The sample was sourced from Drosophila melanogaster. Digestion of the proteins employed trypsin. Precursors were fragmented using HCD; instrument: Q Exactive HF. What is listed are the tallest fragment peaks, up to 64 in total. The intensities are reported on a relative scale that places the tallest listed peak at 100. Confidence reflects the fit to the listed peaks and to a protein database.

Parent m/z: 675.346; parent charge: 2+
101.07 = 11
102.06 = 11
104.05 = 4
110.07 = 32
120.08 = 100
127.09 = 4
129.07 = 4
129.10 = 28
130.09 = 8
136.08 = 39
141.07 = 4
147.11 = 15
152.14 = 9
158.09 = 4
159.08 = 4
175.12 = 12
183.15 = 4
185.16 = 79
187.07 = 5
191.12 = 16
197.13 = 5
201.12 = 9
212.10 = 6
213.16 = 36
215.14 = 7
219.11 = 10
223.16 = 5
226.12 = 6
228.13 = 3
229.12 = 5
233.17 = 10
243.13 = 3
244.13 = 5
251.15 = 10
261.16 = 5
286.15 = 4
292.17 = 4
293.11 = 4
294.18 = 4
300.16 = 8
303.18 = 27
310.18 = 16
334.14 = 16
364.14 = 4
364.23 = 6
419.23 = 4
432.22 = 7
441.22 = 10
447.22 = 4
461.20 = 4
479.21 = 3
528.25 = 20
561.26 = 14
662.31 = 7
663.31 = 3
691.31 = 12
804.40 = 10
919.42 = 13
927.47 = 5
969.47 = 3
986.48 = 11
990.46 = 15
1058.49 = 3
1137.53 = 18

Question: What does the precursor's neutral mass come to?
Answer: The expression (m/z − 1.00728) × 2 evaluates to 1348.677 Da.

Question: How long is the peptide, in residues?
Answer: 11 residues in total.

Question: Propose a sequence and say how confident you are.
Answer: VLFADLYSMYK (almost certain)

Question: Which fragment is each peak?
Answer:
y1	147.11
y2	310.18
y3	441.22
y4	528.25
y5	691.31
y6	804.40
y7	919.42
y8	990.46
y9	1137.53
b2	213.16
y1-H2O	129.10
y1-NH3	130.09
y2-H2O	292.17
a2	185.16
int(AD-CO)	159.08
int(AD)	187.07
int(FA-CO)	191.12
int(DL-CO)	201.12
int(FA)	219.11
int(DL)	229.12
int(LF-CO)	233.17
int(LF)	261.16
int(ADL)	300.16
int(FAD)	334.14
int(LFAD)	447.22
int(DLYS)	479.21
M immonium	104.05
F immonium	120.08
Y immonium	136.08

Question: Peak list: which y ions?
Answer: y1, y2, y3, y4, y5, y6, y7, y8 and y9.